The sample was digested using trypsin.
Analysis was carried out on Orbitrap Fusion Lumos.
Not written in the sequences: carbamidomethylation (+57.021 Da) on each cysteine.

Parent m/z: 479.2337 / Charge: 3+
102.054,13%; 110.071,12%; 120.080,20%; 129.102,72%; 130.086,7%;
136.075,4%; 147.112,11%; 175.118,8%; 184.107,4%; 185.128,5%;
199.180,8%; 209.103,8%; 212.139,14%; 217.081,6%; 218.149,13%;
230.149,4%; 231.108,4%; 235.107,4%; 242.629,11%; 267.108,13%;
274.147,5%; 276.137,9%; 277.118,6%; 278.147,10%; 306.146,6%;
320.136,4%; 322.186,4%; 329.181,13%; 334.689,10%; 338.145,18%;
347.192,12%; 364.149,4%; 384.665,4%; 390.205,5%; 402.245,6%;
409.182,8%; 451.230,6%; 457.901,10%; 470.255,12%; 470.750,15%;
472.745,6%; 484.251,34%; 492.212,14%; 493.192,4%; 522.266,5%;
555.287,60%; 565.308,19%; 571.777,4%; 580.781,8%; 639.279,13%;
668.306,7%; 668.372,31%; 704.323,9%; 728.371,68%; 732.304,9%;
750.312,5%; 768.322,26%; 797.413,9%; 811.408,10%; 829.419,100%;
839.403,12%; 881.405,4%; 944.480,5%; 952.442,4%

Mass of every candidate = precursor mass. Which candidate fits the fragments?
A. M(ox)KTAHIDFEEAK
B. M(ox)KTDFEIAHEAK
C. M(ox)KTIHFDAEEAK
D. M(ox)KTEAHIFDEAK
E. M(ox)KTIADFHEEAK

The answer is M(ox)KTDFEIAHEAK, option B. How many b and y ions match? 5 for A, 20 for B, 5 for C, 5 for D and 5 for E.

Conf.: 99%
Ions assigned: 102.054 imm E | 110.071 imm H | 120.080 imm F | 129.102 y1-H2O | 130.086 y1-NH3 | 147.112 y1 | 185.128 internal-IA | 209.103 internal-AH | 212.139 b2-CH4SO | 217.081 internal-TD | 218.149 y2 | 242.629 y4++ | 267.108 internal-HE | 276.137 b2 | 277.118 internal-FE | 278.147 y5++ | 320.136 internal-AHE-H2O | 322.186 internal-IAH | 329.181 y3-H2O | 334.689 y6++ | 338.145 internal-AHE | 347.192 y3 | 364.149 internal-TDF | 384.665 b6++ | 390.205 y7-H2O++ | 409.182 internal-AHEA | 451.230 internal-EIAH | 457.901 precursor-CH4SO+++ | 472.745 y8++ | 484.251 y4 | 492.212 b4 | 493.192 internal-TDFE | 555.287 y5 | 571.777 y10-H2O++ | 580.781 y10++ | 639.279 b5 | 668.372 y6 | 704.323 b6-CH4SO | 750.312 b6-H2O | 768.322 b6 | 797.413 y7 | 881.405 b7 | 944.480 y8 | 952.442 b8
Apparently also in the isolation window: KTYYNLR (2+), giving 175.118 y1 | 230.149 b2 | 402.245 y3 | 565.308 y4 | 728.371 y5 | 829.419 y6